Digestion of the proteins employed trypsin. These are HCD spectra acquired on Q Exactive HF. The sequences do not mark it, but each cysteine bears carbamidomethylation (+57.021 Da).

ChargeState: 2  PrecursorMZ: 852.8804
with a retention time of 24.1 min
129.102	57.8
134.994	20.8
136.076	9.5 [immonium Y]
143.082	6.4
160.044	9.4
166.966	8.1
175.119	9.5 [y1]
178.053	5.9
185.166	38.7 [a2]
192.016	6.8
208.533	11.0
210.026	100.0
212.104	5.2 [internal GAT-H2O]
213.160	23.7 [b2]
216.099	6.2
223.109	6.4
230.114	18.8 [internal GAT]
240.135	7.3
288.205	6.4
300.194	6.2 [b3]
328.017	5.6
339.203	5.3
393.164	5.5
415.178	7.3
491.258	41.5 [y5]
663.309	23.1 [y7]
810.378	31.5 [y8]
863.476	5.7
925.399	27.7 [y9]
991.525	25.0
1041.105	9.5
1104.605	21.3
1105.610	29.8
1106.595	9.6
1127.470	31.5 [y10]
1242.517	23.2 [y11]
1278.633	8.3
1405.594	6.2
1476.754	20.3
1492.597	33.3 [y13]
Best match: IVSYDW(ox)DFGDGATSR
Estimated confidence: very likely
Mods: oxidation on W6
Chemical formula: C75H105N19O27
Calculated monoisotopic mass: 1703.7427 Da
Error: +2.1 ppm
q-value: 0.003
Observed mass: 1703.746 Da
Residues whose order the peaks leave open: I1-V2, G9-D10, G11-S14